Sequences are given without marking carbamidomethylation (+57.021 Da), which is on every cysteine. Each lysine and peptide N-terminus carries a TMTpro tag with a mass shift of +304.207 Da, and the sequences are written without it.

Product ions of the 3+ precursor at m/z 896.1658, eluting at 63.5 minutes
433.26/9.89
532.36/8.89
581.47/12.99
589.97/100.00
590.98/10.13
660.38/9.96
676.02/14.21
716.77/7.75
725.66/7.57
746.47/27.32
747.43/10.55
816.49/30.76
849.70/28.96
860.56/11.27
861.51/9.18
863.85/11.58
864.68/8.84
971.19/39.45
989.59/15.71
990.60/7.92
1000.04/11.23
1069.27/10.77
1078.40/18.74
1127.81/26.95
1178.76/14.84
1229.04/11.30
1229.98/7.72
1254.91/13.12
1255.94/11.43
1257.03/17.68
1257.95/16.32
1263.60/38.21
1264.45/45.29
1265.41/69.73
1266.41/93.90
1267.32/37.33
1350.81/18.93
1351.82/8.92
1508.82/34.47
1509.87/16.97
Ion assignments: b1 = 433.26, b2 = 532.36, y7^2 = 589.97, b4 = 660.38, y9^2 = 676.02, y10^2 = 725.66, y6 = 746.47, y6 isotope = 747.43, y12^2 = 849.70, b6 = 860.56, b13^2 = 971.19, b7 = 989.59, b7 isotope = 990.60, b15^2 or y17-H2O^2 = 1069.27, y17^2 = 1078.40, y18^2 = 1127.81, y7 = 1178.76, b18^2 = 1257.03, y9 = 1350.81, y9 isotope = 1351.82, b12 = 1508.82, b12 isotope = 1509.87
Interpretation: QVGATVEFTVGDKPVNNFR
Posterior probability: 99%
Mods: only the fixed ones; Elemental formula: C108[13C]14H194N28[15N]4O35; Calculated mass: 2685.4735 Da; Precursor error: +0.8 ppm; Explained intensity: 51%; Cleavages seen: 10 of 18; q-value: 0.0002; Taxon: Homo sapiens

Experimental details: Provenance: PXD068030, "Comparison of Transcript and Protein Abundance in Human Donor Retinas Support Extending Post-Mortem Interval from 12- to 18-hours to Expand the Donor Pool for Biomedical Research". Origin (species): Homo sapiens. Experimental condition: material: retina (macular punch inferior to fovea); mixed in multiplex: post-mortem interval 12 h and 18 h, 7 donors; fraction: high pH fraction 29% acetonitrile. Enzyme: trypsin. Mass spectrometer Orbitrap Eclipse, fragmentation CID. MS2 resolution: low (0.5 m/z tolerance).